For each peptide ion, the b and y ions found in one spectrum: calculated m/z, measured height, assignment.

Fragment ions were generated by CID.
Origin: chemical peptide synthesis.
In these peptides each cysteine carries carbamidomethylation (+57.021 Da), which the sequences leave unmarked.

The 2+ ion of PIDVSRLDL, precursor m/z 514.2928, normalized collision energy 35
    817.441 -- 999 = y7
    448.745 -- 340 = b8^2
    603.346 -- 260 = y5
    326.171 -- 220 = b3
    211.144 -- 200 = b2
    702.414 -- 190 = y6
    930.525 -- 100 = y8
    425.239 -- 90 = b4
    781.457 -- 50 = b7
    334.690 -- 40 = b6^2
    668.373 -- 40 = b6
    247.129 -- 30 = y2
    391.232 -- 30 = b7^2
    896.484 -- 30 = b8

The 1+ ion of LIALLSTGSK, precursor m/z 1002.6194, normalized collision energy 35
    479.246 -- 999 = y5
    776.451 -- 719 = y8
    705.414 -- 539 = y7
    592.330 -- 509 = y6
    411.297 -- 420 = b4
    392.214 -- 360 = y4
    524.381 -- 240 = b5
    298.213 -- 180 = b3
    611.413 -- 100 = b6
    856.514 -- 100 = b9
    889.535 -- 60 = y9
    769.482 -- 50 = b8
    712.460 -- 40 = b7
    291.166 -- 30 = y3

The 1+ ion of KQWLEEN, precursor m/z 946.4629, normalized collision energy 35
    814.409 -- 999 = b6
    685.367 -- 509 = b5
    690.309 -- 290 = y5
    556.324 -- 240 = b4
    818.368 -- 180 = y6
    443.240 -- 80 = b3
    504.230 -- 80 = y4
    391.146 -- 40 = y3

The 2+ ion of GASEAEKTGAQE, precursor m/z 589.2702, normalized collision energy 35
    515.744 -- 999 = b11^2
    525.241 -- 839 = y10^2
    762.363 -- 789 = y7
    633.320 -- 759 = y6
    833.400 -- 689 = y8
    902.421 -- 619 = b10
    673.315 -- 450 = b7
    545.220 -- 440 = b6
    505.225 -- 430 = y5
    774.363 -- 320 = b8
    416.178 -- 230 = b5
    1030.480 -- 220 = b11
    404.178 -- 190 = y4
    276.119 -- 130 = y2
    345.140 -- 110 = b4
    481.725 -- 80 = y9^2
    831.384 -- 80 = b9
    451.714 -- 70 = b10^2
    417.204 -- 60 = y8^2
    962.443 -- 60 = y9
    216.098 -- 50 = b3
    387.685 -- 40 = b8^2
    1049.475 -- 40 = y10
    347.156 -- 30 = y3
    317.164 -- 20 = y6^2
    560.759 -- 20 = y11^2

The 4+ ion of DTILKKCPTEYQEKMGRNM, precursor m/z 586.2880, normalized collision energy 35
    671.662 -- 999 = y16^3
    709.357 -- 949 = y17^3
    742.337 -- 440 = y12^2
    608.264 -- 250 = y5
    495.227 -- 160 = y12^3
    477.224 -- 150 = y4
    548.571 -- 140 = y13^3
    822.352 -- 140 = y13^2
    886.400 -- 140 = y14^2
    591.269 -- 100 = y14^3
    643.287 -- 90 = y10^2
    803.893 -- 90 = b13^2
    867.940 -- 70 = b14^2
    693.811 -- 60 = y11^2
    622.643 -- 50 = b15^3
    699.440 -- 50 = b6
    736.359 -- 50 = y6
    739.371 -- 40 = b12^2
    217.082 -- 30 = b2
    330.166 -- 30 = b3
    368.683 -- 30 = y6^2
    478.765 -- 30 = b8^2
    571.345 -- 30 = b5
    731.698 -- 30 = b18^3
    859.471 -- 30 = b7
    865.402 -- 30 = y7
    304.636 -- 20 = y5^2
    430.239 -- 20 = b7^2
    443.250 -- 20 = b4
    529.289 -- 20 = b9^2
    536.264 -- 20 = b13^3
    675.342 -- 20 = b11^2
    497.234 -- 10 = y8^2
    1006.989 -- 10 = y16^2